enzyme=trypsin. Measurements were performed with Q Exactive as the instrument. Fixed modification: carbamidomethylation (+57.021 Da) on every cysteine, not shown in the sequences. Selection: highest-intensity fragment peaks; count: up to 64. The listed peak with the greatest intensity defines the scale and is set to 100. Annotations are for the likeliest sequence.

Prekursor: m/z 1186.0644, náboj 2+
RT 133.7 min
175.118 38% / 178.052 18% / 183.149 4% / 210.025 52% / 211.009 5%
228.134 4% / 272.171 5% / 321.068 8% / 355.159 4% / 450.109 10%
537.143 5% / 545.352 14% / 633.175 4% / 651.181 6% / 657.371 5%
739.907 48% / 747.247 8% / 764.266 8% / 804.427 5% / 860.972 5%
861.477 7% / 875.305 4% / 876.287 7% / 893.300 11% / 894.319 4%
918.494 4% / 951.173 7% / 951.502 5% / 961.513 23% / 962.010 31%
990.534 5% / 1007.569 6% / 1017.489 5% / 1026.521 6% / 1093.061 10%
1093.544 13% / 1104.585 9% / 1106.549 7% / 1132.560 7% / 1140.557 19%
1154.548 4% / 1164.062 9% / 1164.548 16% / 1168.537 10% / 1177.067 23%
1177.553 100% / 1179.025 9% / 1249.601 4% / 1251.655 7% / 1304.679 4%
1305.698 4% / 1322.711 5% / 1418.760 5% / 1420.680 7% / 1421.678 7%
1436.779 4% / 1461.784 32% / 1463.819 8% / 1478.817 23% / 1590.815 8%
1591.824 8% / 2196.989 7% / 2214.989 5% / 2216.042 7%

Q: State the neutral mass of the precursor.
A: Take the m/z, subtract 1.00728, multiply what remains by 2, and you get 2370.114 Da.

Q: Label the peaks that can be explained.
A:
- y1+, 175.118
- y4+, 545.352
- y8+, 1007.569
- y12+, 1478.817
- y12++, 739.907
- y13++, 804.427
- y14++, 860.972
- y16++, 961.513
- b2+, 321.068
- b3+, 450.109
- b4+, 537.143
- b5+, 651.181
- b6+, 764.266
- b7+, 893.300
- b18+, 2196.989
- y5-NH3+, 657.371
- y8-NH3+, 990.534
- y9-NH3+, 1104.585
- y10-NH3+, 1251.655
- y12-NH3+, 1461.784
- y13-NH3+, 1590.815
- b5-H2O+, 633.175
- b6-NH3+, 747.247
- b7-H2O+, 875.305
- b7-NH3+, 876.287
- parent-H2O++, 1177.067
- parent-NH3++, 1177.553
- internal-NL, 228.134
- y14++ 13C, 861.477
- y16++ 13C, 962.010
- y13-NH3+ 13C, 1591.824

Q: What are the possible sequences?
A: CCESNLEPLFNGYIETLRR
How sure: high, 99%
Also possible: none

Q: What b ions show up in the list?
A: b2, b3, b4, b5, b6, b7 and b18.

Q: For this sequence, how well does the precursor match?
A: The calculated m/z is 1186.0621, so the error is +1.9 ppm.

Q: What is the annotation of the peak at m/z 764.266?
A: Assignment for m/z 764.266: b6+, i.e. the first 6 residues (CCESNL), charge 1+.